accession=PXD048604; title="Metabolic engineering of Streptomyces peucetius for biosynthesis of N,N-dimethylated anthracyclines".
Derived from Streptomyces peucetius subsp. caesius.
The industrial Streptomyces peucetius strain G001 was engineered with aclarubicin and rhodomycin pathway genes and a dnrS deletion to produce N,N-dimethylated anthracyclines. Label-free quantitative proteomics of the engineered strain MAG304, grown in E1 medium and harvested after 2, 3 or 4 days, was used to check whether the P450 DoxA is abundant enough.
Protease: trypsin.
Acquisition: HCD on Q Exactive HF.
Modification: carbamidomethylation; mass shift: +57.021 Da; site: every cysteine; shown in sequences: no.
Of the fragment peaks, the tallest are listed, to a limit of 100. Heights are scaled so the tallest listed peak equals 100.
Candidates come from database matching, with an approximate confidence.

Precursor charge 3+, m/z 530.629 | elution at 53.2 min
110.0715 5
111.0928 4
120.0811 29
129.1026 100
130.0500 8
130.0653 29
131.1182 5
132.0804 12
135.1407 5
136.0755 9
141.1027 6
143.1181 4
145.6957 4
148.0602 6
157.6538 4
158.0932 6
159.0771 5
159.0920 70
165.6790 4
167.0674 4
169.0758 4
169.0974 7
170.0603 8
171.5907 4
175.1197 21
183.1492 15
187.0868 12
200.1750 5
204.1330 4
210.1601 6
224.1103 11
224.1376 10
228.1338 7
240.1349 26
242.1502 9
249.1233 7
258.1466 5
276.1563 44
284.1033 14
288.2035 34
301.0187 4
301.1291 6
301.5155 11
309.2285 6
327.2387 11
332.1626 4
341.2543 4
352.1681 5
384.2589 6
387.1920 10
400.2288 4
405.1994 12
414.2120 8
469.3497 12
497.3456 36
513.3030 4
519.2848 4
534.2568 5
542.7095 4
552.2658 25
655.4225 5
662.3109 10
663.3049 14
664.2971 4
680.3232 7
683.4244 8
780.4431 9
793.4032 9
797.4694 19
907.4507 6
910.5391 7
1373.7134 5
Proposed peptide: KVVGIWNLQFEKE (almost certain, 99%)
Mods: none; Chemical formula: C75H116N18O20; Precursor neutral mass: 1588.865 Da
Fragment annotation: 120.08: imm(F), 130.05: y1-H2O, 148.06: y1, 159.09: imm(W), 200.18: a2, 210.16: b2-H2O, 228.13: internal-NL, 242.15: internal-LQ, 258.15: y2-H2O, 276.16: y2, 301.13: internal-WN, 309.23: b3-H2O, 327.24: b3, 384.26: b4, 387.19: y3-H2O, 405.20: y3, 414.21: internal-IWN, 469.35: a5, 497.35: b5, 534.26: y4-H2O, 552.27: y4, 662.31: y5-H2O, 663.30: y5-NH3, 680.32: y5, 683.42: b6, 780.44: b7-NH3, 793.40: y6, 797.47: b7, 907.45: y7, 910.54: b8